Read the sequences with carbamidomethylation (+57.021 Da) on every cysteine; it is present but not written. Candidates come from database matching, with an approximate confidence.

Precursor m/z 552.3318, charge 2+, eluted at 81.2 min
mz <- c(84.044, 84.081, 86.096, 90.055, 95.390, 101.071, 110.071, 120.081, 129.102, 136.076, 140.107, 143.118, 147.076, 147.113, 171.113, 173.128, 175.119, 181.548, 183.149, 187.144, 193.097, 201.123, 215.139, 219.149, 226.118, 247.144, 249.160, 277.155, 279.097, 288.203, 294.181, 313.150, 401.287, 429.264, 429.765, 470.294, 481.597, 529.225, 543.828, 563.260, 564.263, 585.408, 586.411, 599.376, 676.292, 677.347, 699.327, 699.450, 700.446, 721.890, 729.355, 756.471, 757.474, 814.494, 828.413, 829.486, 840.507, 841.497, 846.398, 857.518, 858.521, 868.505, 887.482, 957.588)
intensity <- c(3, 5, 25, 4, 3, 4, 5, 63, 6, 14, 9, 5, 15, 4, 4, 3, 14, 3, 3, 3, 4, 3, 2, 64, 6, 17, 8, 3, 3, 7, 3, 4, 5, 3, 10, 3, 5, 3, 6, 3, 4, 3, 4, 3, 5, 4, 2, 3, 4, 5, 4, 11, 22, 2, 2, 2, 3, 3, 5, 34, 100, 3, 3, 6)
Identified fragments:
mz,ion
175.119,y1 +R
288.203,y2 +L
401.287,y3 +I
585.408,y4 +K(+56.03)
699.450,y5 +N
756.471,y6 +G
857.518,y7 +T
429.264,y7²⁺
247.144,b2 +FV
219.149,a2
173.128,int VT-CO
201.123,int VT
86.096,L/I immonium
120.081,F immonium
Plausible peptides: {"FVTGNK(+56.03)ILR": "fairly confident, 90%"}
Modified residues: propionylation on K6; Elemental formula: C51H86N14O13; Theoretical neutral mass: 1102.6499 Da; Mass error: -0.8 ppm; Matched intensity: 43%; Measured neutral mass: 1102.649 Da

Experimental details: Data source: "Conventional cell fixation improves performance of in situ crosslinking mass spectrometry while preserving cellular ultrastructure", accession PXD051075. Species listed for the study: Escherichia coli and Homo sapiens. Proteins were cut into peptides with trypsin. Spectra were recorded on Orbitrap Eclipse using HCD fragmentation.